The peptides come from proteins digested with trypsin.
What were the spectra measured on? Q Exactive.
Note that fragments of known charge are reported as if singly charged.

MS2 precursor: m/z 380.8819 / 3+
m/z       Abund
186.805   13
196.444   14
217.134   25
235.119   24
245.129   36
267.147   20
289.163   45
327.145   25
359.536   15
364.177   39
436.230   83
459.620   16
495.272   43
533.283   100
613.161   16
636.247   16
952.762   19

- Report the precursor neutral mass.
  From (m/z − 1.00728) × 3 we get 1139.624 Da.

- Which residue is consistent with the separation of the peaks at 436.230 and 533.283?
  The gap amounts to 97.053; the matching residue is proline (P) at residue mass 97.053.

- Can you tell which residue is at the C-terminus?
  Arginine, i.e. R.

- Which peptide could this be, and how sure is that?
  HPFLLPFGGR (confidence 99%)

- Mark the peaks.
  289.163	y3
436.230	y4
533.283	y5
267.147	y5²⁺
235.119	b2
495.272	b4
364.177	b3-H2O
217.134	int PF-CO
245.129	int PF

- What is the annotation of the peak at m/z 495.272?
  That's b4 at m/z 495.272, in other words the first 4 residues (HPFL), charge 1+.

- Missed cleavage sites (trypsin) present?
  Zero missed sites.

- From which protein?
  Serine/threonine-protein kinase spk-1 (spk-1, Q03563), residues 901 to 910.

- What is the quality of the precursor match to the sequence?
  By calculation the m/z is 380.8819, which means an error of -0.1 ppm.